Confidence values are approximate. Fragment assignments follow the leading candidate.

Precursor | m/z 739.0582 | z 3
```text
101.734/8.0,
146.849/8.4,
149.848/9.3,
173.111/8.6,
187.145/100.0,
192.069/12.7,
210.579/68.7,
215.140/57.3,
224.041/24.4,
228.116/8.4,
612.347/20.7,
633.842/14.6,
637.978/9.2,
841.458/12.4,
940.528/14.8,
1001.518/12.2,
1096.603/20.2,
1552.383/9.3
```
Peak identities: 187.145 = a(2) | 215.140 = b(2) | 612.347 = y(5) | 1096.603 = y(10) | 940.528 = y(8) | 841.458 = y(7)
Proposed sequence: TLIEDGYEVVGVVTQPDRPK 90%
PTMs: none
Molecular formula: C98H159N25O33
Theoretical neutral mass: 2214.1532 Da
Precursor error: -0.2 ppm
Matched intensity: 54%
Bond coverage: 5 of 19
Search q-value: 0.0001
Protein: Methionyl-tRNA formyltransferase (fmt, P94463)
Taxon: Bacillus subtilis
Residues whose order the peaks leave open: T1-L2, I3-V10, G11-V12, T14-Q15, P16-K20

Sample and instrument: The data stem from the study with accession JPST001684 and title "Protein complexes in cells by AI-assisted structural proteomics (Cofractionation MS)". Source species: Bacillus subtilis subsp. subtilis str. 168. The sample: strain: 168. Digest: trypsin. Instrument of acquisition: Q Exactive.